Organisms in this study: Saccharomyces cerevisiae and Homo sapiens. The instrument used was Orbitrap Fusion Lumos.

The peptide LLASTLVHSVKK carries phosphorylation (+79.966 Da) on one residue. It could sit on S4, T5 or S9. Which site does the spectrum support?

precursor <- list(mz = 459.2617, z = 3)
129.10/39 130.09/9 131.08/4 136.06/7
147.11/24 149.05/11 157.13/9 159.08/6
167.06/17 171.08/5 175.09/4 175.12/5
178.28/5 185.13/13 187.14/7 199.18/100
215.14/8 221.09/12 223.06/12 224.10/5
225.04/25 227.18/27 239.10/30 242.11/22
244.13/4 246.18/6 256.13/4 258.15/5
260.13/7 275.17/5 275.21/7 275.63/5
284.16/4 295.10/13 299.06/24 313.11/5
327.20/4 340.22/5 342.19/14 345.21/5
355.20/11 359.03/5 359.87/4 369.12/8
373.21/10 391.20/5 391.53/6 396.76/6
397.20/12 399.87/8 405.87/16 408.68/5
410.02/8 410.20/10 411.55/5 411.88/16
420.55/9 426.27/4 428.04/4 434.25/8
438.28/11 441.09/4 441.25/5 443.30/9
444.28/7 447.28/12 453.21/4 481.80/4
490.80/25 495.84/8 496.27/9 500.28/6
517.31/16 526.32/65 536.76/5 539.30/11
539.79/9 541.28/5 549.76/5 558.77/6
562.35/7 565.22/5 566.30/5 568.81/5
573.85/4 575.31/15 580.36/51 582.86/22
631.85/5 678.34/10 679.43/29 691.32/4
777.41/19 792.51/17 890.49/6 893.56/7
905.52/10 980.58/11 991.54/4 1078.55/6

Result: site S9, LLASTLVHS(+79.97)VKK. S9 fits y5 at 678.34, y6 at 777.41 and y7 at 890.49; the alternative, T5, fails to. The fragment evidence, y8^2 at 496.27, y5 at 678.34 and y6 at 777.41, agrees with S9 but not with S4.

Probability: 99%
Matched peaks:
mz,ion
199.18,a2
526.32,y10-H3PO4^2
580.36,y5-H3PO4
129.10,y1-H2O
679.43,y6-H3PO4
227.18,b2
490.80,y9-H3PO4^2
147.11,y1
242.11,internal AST-H2O
582.86,y11-H3PO4^2
777.41,y6
792.51,y7-H3PO4
575.31,y10^2
185.13,internal LA
447.28,y8-H3PO4^2
980.58,y9-H3PO4
373.21,internal LAST
678.34,y5
157.13,internal LA-CO
130.09,y1-NH3
539.79,y9^2
496.27,y8^2
443.30,y4-H3PO4
215.14,internal TL
260.13,internal AST
893.56,y8-H3PO4
275.21,y2
187.14,internal TL-CO
159.08,internal AS
890.49,y7
396.76,y7-H3PO4^2
541.28,y4
631.85,y11^2
340.22,y6-H3PO4^2
566.30,y10-H2O^2
131.08,internal AS-CO
991.54,y8